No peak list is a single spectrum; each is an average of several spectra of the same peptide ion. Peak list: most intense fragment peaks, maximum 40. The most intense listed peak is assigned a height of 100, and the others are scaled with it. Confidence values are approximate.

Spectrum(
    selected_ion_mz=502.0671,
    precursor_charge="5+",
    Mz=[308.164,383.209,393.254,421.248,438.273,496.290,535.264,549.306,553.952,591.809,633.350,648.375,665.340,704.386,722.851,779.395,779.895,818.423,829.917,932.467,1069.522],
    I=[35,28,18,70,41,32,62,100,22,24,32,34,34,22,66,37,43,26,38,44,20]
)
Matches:
1. HGLLQVAETLDFLHNNAHLAHR - confident
Elemental formula: C111H172N36O31
Monoisotopic mass: 2505.2989 Da
Explained intensity: 92%
Fragment annotation: b5 549.306, b4 421.248, y12++ 722.851, y9++ 535.264, y8 932.467, y13++ iso1 779.895, y14++ 829.917, y13++ 779.395, b3 308.164, b6 648.375, y11++ 665.340, y4 496.290, y5 633.350, y3 383.209, y7 818.423, y10++ 591.809, y6 704.386, y9 1069.522, a4 393.254

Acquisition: Sample source (organism): Zea mays. Spectra were acquired by CID fragmentation.